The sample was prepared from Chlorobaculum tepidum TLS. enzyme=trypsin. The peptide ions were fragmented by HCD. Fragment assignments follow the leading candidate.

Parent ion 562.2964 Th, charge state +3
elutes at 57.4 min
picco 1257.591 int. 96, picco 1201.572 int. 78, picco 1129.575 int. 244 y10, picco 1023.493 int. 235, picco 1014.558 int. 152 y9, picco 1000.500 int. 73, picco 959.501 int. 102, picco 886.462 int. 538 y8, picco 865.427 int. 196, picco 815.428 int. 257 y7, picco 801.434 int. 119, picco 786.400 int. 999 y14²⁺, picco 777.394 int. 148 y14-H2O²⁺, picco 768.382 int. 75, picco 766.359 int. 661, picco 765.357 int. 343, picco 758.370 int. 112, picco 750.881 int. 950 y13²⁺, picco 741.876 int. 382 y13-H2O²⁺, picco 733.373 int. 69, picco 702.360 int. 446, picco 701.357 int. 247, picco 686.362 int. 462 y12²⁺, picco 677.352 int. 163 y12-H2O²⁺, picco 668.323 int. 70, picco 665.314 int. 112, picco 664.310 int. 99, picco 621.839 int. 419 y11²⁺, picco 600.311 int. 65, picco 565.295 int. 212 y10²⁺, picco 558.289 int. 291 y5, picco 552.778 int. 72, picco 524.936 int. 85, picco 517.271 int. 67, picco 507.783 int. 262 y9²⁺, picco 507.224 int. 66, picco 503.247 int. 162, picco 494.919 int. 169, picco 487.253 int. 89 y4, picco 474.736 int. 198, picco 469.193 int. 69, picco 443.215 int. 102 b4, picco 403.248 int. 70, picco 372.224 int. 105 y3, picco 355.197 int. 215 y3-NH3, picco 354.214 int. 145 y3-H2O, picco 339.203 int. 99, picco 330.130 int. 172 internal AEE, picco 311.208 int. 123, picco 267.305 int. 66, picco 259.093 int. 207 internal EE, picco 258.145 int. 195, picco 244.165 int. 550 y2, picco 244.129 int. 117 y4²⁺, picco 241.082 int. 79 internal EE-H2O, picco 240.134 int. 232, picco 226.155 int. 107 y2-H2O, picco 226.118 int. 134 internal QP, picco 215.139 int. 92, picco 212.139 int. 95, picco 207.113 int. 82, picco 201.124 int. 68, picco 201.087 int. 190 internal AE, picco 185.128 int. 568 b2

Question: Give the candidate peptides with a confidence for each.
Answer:
* LAEEIDKAEKADQPK, probability 99%
Another precursor seems to contribute: VGTVTM(+15.99)DQVR (2+, m/z 561.28): 258.145 b3 | 517.271 y4 | 664.310 y5 | 765.357 y6